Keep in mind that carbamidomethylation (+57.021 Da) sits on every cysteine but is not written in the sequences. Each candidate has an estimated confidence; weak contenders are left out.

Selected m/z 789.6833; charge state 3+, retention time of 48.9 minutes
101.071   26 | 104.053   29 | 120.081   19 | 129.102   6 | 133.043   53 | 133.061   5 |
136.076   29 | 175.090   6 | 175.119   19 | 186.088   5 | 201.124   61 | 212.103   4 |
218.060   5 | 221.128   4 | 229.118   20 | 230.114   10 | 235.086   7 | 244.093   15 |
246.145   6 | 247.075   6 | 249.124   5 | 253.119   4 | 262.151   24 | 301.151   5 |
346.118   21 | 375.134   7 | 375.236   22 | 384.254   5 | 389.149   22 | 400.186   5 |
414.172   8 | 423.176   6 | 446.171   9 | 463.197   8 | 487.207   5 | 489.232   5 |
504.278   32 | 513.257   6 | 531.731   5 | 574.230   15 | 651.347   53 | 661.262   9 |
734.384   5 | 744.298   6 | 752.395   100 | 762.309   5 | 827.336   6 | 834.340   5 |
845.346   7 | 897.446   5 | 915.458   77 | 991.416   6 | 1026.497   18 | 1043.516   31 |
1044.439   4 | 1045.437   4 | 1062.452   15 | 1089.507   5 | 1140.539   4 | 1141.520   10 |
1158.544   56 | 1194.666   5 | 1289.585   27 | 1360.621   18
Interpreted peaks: 175.119 y1, 262.151 y2, 375.236 y3, 504.278 y4, 651.347 y5, 752.395 y6, 915.458 y7, 1043.516 y8, 1158.544 y9, 229.118 b2, 389.149 b3, 446.171 b4, 574.230 b5, 661.262 b6, 762.309 b7, 991.416 b9, 1062.452 b10, 734.384 y6-H2O, 897.446 y7-H2O, 1026.497 y8-NH3, 513.257 y8-H2O^2+, 1140.539 y9-H2O, 1141.520 y9-NH3, 744.298 b7-H2O, 845.346 b8-H2O, 1044.439 b10-H2O, 201.124 a2, 186.088 internal GQ, 212.103 internal TQ-H2O, 218.060 internal CG, 221.128 internal TF-CO, 230.114 internal TQ, 244.093 internal DQ, 249.124 internal TF, 301.151 internal TQA, 346.118 internal CGQ, 101.071 Q immonium, 104.053 M immonium, 120.081 F immonium, 133.043 C(cam) immonium, 136.076 Y immonium, 1045.437 b10-H2O isotope
Candidates:
1. DLCGQSTTQAM[Oxidation]DQYTFELSR (prob. 0.90)
Monoisotopic mass: 2366.0155 Da | Intensity explained: 85% | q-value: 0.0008 | Protein: Vitamin D-binding protein (Gc, P21614) | Location: 333-352 | Protein's organism: Mus musculus | Neutral mass: 2366.028 Da | Residues whose order the peaks leave open: D1-L2, T8-Q9

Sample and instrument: Species of origin: Mus musculus. Sample details: material: blood plasma. The sample was digested using trypsin. Precursor fragmentation: HCD.